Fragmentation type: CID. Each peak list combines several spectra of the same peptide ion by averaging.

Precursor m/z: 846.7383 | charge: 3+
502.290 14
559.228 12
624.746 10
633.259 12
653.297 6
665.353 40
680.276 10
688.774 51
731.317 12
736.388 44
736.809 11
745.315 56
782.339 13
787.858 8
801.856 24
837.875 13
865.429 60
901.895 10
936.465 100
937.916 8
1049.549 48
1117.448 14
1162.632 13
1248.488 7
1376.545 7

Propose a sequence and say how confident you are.
* MVHN(deam)GIEYGDMQLIAEAYDVLR - 99%

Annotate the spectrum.
502.290: y4
559.228: b10^2
624.746: b11^2
653.297: b6
665.353: y5
688.774: b12^2
736.388: y6
736.809: b13-17^2
745.315: b13^2
782.339: b7
801.856: b14^2
865.429: y7
901.895: b16^2
936.465: y8
1049.549: y9
1117.448: b10
1162.632: y10
1248.488: b11
1376.545: b12